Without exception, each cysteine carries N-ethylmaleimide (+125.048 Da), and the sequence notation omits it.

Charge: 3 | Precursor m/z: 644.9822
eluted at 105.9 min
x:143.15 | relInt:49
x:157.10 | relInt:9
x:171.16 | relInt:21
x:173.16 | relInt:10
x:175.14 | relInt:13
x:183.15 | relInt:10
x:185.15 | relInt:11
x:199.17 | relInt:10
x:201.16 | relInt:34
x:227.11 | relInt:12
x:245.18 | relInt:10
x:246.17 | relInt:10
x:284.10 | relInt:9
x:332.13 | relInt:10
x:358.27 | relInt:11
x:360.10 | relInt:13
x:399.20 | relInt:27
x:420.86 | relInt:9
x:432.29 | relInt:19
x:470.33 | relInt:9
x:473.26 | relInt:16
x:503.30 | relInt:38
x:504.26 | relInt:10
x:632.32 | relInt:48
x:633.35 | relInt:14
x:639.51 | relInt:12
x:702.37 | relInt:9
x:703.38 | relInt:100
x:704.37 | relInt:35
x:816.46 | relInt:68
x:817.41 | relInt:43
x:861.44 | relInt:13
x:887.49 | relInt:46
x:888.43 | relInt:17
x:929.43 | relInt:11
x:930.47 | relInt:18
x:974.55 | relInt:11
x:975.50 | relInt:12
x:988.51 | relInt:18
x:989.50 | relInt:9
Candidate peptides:
  AVCMLSNTTAIAEAWAR, probability 0.99
Molecular formula: C83H133N23O26S2
Calculated mass: 1931.9234 Da
Explained intensity: 73%
Cleavages seen: 11 of 16
Measured neutral mass: 1931.925 Da
Order not shown by the fragments: A1-V2, M4-T8
Assignments: 143.15 (a2); 157.10 (y1-H2O); 171.16 (b2); 175.14 (y1); 246.17 (y2); 399.20 (b3); 432.29 (y3); 473.26 (b8 2+); 503.30 (y4); 504.26 (y4 iso1); 632.32 (y5); 633.35 (y5 iso1); 702.37 (y13 2+ or a6); 703.38 (y6); 704.37 (y6 iso1); 816.46 (y7); 817.41 (y7 iso1); 887.49 (y8); 888.43 (y8 iso1); 988.51 (y9); 989.50 (y9 iso1)

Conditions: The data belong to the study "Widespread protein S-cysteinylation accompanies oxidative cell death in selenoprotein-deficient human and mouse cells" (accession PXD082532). Species listed for the study: Homo sapiens and Mus musculus. In situ TCA precipitation, lysis with NEM thiol blocking, acetone re-precipitation, in-gel trypsin digestion; C18 nanoLC 130-min gradient, Orbitrap Fusion Lumos with FAIMS (-40/-55/-70 V), DDA with HCD and ion-trap MS2. Sample details: extract: in-gel tryptic digest. Digestion was done with trypsin. Acquisition details: instrument Orbitrap Fusion Lumos, fragmentation HCD. Fragment m/z values are accurate only to about 0.5.